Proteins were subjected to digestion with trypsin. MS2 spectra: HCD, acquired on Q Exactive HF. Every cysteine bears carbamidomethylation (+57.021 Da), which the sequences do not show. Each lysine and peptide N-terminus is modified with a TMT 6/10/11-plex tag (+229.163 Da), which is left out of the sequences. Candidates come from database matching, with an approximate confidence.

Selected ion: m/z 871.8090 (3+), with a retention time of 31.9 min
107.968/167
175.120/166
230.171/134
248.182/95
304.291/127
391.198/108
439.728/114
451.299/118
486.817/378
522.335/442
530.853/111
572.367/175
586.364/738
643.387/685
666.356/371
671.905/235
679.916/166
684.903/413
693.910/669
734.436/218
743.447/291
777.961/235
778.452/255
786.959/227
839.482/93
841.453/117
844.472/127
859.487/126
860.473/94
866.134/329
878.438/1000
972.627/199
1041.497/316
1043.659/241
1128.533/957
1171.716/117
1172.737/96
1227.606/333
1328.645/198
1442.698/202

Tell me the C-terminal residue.
Arginine, symbol R.

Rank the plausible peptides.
{"KVSGAAAQNTVSYPDNLTYR": "very strong"}

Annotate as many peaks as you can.
- y1, 175.120
- whole tag, 230.171
- y6++, 391.198
- y7++, 439.728
- b5++, 451.299
- b6++, 486.817
- b7++, 522.335
- b8++, 586.364
- b9++, 643.387
- y5, 666.356
- b10-H2O++, 684.903
- b10++, 693.910
- b11-H2O++, 734.436
- b11++, 743.447
- b12-H2O++, 777.961
- b12-NH3++, 778.452
- b12++, 786.959
- b13-H2O++, 859.487
- p-NH3+++, 866.134
- y7, 878.438
- b6, 972.627
- y8, 1041.497
- b7, 1043.659
- y9, 1128.533
- b8, 1171.716
- y10, 1227.606
- y11, 1328.645
- y12, 1442.698

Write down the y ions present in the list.
y1, y5, y6, y7, y8, y9, y10, y11 and y12.

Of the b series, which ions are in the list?
b5, b6, b7, b8, b9, b10, b11 and b12.

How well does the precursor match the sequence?
The calculated m/z equals 871.8061; accordingly, the error equals +3.3 ppm.

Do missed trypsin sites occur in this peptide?
1 altogether: after K1.